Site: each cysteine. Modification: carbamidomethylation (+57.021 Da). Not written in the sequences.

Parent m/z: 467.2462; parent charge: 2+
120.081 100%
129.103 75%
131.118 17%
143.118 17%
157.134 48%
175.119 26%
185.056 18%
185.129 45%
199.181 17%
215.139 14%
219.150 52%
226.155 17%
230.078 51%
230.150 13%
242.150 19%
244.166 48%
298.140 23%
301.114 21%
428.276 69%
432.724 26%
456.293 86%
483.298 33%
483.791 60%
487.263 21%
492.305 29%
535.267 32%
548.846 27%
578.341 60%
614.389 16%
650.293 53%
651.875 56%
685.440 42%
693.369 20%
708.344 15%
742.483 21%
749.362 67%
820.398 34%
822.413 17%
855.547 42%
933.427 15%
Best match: LAVDCLSR
Match probability: 99%
Modifications: only the fixed ones; Calculated monoisotopic mass: 932.4750 Da; Error: +3.1 ppm; Share of listed intensity explained: 21%; Protein match: Methyltransferase like 27 (Mettl27, Q8BGM4); Protein positions: 53-60; Order taken from the database: C5-S7
Ion assignments:
157.13,a2
175.12,y1
185.13,b2
535.27,y4
650.29,y5
749.36,y6
820.40,y7

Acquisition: Sample source (organism): Mus musculus. Proximal and distal colonic epithelium of healthy wild-type mice were compared using a combined metabolomics, lipidomics and proteomics workflow. Each colon region was sampled from four mice in three biopsies each. The proteomics data are label-free. Sample conditions: genotype: wild type; health: healthy. Proteolysis: trypsin. Run on Q Exactive HF-X, fragmented with HCD.